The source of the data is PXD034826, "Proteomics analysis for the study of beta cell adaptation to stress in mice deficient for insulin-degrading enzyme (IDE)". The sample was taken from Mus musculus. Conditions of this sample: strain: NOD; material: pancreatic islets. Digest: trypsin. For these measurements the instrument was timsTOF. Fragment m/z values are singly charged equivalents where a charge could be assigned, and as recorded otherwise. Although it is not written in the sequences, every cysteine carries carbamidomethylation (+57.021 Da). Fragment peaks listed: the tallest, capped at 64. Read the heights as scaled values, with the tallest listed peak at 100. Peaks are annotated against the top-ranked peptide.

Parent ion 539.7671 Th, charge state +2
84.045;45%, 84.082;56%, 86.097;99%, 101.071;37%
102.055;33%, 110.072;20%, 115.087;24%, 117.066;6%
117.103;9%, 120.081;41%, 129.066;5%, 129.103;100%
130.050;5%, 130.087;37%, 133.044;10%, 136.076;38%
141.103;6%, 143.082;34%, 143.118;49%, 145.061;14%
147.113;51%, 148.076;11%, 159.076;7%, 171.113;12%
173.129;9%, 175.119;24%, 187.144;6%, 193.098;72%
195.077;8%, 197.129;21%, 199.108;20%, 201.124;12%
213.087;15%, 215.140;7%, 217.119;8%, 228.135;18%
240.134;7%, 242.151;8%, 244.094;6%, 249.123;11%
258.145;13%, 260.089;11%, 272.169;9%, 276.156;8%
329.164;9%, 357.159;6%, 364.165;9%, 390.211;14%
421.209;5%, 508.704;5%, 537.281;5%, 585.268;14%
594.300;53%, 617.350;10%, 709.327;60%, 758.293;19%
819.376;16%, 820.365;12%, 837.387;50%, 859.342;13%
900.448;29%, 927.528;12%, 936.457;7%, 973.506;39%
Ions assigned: 175.119 y1, 390.211 y3, 537.281 y4, 594.300 y5, 709.327 y6, 837.387 y7, 936.457 y8, 143.082 b2, 242.151 b3, 819.376 y7-H2O, 820.365 y7-NH3, 115.087 a2, 84.045 Imm-Q-NH3, 101.071 Imm-Q, 120.081 Imm-F
Leading candidate: AAVQDGFTNR
Estimated confidence: 0.99
Modifications: none; Monoisotopic mass: 1077.5203 Da; Matched intensity: 30%; Backbone bonds with an ion: 7 of 9; Organism: Mus musculus; Observed mass: 1077.520 Da; Cleavage: one end was not made by the enzyme; Stretches of unproven order: T8-N9